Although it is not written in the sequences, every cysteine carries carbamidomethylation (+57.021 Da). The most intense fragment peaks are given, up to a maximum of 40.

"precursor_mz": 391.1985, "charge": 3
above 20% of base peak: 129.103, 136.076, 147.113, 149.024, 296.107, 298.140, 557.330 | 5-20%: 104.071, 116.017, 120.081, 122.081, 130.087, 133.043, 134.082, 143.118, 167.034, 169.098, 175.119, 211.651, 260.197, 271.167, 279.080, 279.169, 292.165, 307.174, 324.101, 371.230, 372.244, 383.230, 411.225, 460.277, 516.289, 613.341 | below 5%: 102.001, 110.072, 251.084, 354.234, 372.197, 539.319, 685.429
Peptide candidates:
1) CYYKPAEIK: confident, 99%
Calculated monoisotopic mass: 1170.5743 Da | Error: -0.6 ppm | Cleavages seen: 6 of 8 | Order taken from the database: C1-Y2, A6-E7
Fragment assignments: 147.113 y1 +K | 260.197 y2 +I | 460.277 y4 +AE | 557.330 y5 +P | 279.169 y5++ | 685.429 y6 +K | 324.101 b2 +CY | 129.103 y1-H2O | 130.087 y1-NH3 | 371.230 y3-H2O | 539.319 y5-H2O | 133.043 a1 | 296.107 a2 | 298.140 int(PAE) | 411.225 int(PAEI) | 136.076 immonium Y

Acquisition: Organisms in this study: Homo sapiens and Mus musculus. The enzyme used for digestion was trypsin. Method used for fragmentation: HCD.